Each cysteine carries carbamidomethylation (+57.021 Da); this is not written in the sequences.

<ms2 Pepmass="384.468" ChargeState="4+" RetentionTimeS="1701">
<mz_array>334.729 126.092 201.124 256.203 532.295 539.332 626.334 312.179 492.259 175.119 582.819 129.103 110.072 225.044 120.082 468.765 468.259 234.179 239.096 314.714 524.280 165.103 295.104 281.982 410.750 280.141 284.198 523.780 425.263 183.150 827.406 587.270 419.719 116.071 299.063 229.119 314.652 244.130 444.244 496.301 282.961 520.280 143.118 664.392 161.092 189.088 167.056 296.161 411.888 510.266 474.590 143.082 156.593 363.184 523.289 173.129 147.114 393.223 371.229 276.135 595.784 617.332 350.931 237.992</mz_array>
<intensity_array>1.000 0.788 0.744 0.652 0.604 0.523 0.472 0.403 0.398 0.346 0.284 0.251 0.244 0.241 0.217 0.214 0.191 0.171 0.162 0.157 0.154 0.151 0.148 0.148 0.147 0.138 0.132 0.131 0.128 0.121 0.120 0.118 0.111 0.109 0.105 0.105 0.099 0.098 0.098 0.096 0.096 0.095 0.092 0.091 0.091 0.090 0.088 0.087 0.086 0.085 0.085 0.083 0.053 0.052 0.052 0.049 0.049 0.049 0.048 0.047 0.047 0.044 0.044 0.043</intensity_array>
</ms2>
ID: [Acetyl]-KLSTQDRPAAIHR
ID confidence: very strong, 98%
Modified residues: acetylation on the N-terminus
Chemical formula: C65H111N23O20
Calculated mass: 1533.8376 Da
Intensity explained: 39%
Cleavages seen: 10 of 12
Protein match: Protein cordon-bleu (COBL, O75128)
Neutral mass: 1533.843 Da
Order taken from the database: K1-L2, P8-A9
Marked peaks:
y(1) 175.119
y(2) 312.179
y(2)²⁺ 156.593
y(3) 425.263
y(4) 496.301
y(6) 664.392
y(7)²⁺ 410.750
y(8)²⁺ 468.259
y(9)²⁺ 532.295
y(10)²⁺ 582.819
y(11)²⁺ 626.334
b(2) 284.198
b(3) 371.229
b(9)²⁺ 520.280
y(9)-H2O²⁺ 523.289
y(9)-NH3²⁺ 523.780
y(11)-H2O²⁺ 617.332
a(1) 143.118
a(2) 256.203
internal AAIH 393.223
imm(H) 110.072
y(8)²⁺+i 468.765
y(9)-NH3²⁺+i 524.280

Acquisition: This one is from Homo sapiens. The protease used was trypsin. Method used for fragmentation: HCD.